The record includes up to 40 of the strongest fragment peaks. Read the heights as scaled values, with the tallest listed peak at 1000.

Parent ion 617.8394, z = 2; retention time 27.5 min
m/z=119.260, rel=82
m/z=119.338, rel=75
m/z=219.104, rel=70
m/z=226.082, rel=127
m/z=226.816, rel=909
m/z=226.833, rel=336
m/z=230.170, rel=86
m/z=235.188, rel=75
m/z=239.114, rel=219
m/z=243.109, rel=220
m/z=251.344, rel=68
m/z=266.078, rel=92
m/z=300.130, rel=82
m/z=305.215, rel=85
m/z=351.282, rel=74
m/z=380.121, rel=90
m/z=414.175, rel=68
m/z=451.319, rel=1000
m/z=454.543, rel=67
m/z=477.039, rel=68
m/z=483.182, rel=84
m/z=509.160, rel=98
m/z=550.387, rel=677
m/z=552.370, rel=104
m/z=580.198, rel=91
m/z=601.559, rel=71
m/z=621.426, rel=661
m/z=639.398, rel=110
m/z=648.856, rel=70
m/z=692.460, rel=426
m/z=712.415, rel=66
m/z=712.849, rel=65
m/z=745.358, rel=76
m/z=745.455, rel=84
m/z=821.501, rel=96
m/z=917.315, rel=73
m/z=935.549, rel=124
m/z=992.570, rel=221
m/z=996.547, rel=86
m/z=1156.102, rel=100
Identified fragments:
226.082: b2-17
243.109: b2
300.130: b3
305.215: whole tag
414.175: b4
451.319: y1
550.387: y2
621.426: y3
692.460: y4
821.501: y5
935.549: y6
992.570: y7
Match: NQGNEAAVK[+304.2071] (0.99)
Modified residues: a TMTpro tag on K9
Formula: C45[13C]7H88N14[15N]2O18
Calculated monoisotopic mass: 1233.6638 Da
Intensity explained: 52%
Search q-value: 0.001
From protein: tRNA 2-selenouridine synthase (selU, Q6MK43)
Protein positions: 58-66
Residues whose order the peaks leave open: N1-Q2

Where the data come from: Proteolysis: trypsin. The instrument in this experiment was Orbitrap Fusion Lumos.